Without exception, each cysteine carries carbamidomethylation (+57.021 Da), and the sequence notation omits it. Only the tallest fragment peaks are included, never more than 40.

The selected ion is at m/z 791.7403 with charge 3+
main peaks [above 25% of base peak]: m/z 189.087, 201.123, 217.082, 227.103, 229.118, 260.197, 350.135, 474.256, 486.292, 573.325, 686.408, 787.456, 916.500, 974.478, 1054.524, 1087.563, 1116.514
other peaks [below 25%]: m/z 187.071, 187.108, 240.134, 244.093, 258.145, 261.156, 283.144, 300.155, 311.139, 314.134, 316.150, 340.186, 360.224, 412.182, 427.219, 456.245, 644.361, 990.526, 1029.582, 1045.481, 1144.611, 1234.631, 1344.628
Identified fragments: 260.197 is y2 +LK, 486.292 is y4 +PE, 573.325 is y5 +S, 686.408 is y6 +I, 787.456 is y7 +T, 916.500 is y8 +E, 1029.582 is y9 +L, 1144.611 is y10 +D, 217.082 is b2 +SE, 316.150 is b3 +V, 1045.481 is b9, 1116.514 is b10 +A, 1344.628 is b12 +ID, 189.087 is a2, 201.123 is internal IS, 227.103 is internal PE, 229.118 is internal EV, 240.134 is internal KE-18, 244.093 is internal EN, 258.145 is internal KE, 300.155 is internal AID, 314.134 is internal SPE, 340.186 is internal PEL, 427.219 is internal ISPE
Interpretation: SEVENTQKEAIDLETISPELK (confidence 0.99)
PTMs: none
Chemical formula: C101H169N25O40
Theoretical neutral mass: 2372.1959 Da
Mass error: +1.3 ppm
Matched intensity: 64%
Cleavages seen: 12 of 20
From protein: DUF3069 domain-containing protein (VSAL_II0586, B6ERK7)
Residues: 2-22
Order not shown by the fragments: S1-E2, E4-E9, P18-E19, L20-K21

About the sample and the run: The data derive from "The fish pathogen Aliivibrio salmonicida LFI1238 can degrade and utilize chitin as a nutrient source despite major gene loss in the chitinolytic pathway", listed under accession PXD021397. The sample originates from Aliivibrio salmonicida LFI1238. Sample conditions: strain: LFI1238; medium: minimal medium with 1% beta-chitin as sole carbon source; time: mid-exponential phase. The digest was prepared with trypsin. Instrument = Q Exactive; fragmentation = HCD.